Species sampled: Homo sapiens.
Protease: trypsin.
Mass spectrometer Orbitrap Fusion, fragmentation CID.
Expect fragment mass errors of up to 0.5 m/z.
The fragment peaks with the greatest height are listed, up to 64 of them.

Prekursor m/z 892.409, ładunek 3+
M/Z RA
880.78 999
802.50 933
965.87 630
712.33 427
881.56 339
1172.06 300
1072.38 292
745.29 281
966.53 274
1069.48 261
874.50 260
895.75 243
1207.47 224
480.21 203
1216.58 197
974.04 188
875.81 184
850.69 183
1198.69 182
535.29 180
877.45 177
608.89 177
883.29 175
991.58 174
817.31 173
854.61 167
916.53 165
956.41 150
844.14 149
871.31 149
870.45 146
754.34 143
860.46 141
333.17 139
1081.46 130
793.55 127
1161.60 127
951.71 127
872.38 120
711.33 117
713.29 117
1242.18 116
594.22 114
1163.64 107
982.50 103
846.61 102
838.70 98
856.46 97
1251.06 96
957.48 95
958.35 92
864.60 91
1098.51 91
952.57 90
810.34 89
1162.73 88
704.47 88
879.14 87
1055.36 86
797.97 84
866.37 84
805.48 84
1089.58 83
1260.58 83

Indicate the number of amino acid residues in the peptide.
20 residues.

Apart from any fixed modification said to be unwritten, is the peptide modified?
Yes, as follows: a TMT 6/10/11-plex tag on the N-terminus, oxidation on M4, carbamidomethylation on C9 and trioxidation on C15.

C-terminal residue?
It is arginine (R).

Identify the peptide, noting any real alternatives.
1) (+229.16)-FSTM(+15.99)PFLFC(+57.02)NINNVC(+47.98)NFASR (90%)

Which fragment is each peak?
333.17 -> y3, 480.21 -> y4, 594.22 -> y5, 745.29 -> y6, 958.35 -> y8, 1072.38 -> y9, 860.46 -> y14²⁺, 982.50 -> y16²⁺, 712.33 -> b4, 956.41 -> b6, 1069.48 -> b7, 1216.58 -> b8, 802.50 -> b11²⁺, 916.53 -> b13²⁺, 965.87 -> b14²⁺, 1098.51 -> b16²⁺, 1172.06 -> b17²⁺, 1207.47 -> b18²⁺, 1251.06 -> b19²⁺, 1055.36 -> y9-NH3, 793.55 -> b11-H2O²⁺, 1089.58 -> b16-H2O²⁺, 1242.18 -> b19-H2O²⁺, 713.29 -> b4 iso1, 957.48 -> b6 iso1

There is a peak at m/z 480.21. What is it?
The peak at m/z 480.21 is y4: the last 4 residues (FASR), charge 1+.

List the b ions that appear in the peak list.
b4, b6, b7, b8, b11, b13, b14, b16, b17, b18 and b19.

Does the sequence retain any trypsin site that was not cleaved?
No missed cleavages.